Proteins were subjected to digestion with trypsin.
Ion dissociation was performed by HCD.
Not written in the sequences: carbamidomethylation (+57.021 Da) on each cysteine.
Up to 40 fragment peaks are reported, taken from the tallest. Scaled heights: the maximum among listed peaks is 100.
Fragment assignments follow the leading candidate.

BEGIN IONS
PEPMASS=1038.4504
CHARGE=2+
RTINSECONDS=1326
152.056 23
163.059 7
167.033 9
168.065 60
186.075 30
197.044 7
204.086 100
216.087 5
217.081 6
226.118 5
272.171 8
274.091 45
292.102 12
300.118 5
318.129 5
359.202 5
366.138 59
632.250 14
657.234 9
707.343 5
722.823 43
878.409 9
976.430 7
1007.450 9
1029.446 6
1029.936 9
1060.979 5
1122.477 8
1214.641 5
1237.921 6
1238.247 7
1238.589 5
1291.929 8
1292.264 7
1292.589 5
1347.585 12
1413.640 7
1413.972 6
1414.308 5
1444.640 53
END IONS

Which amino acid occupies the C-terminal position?
It is arginine (R).

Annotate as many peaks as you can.
y2 at 272.171 | y3 at 359.202 | y6 at 707.343 | y8 at 878.409 | y9 at 1007.450 | y10 at 1122.477 | y12 at 1347.585 | y13 at 1444.640 | y13^2+ at 722.823 | b2 at 217.081 | b3 at 318.129 | b6 at 632.250 | b3-H2O at 300.118 | precursor-H2O^2+ at 1029.446 | precursor-NH3^2+ at 1029.936

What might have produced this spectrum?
{"SETANEPPQDEGNSFNSPR": "high"}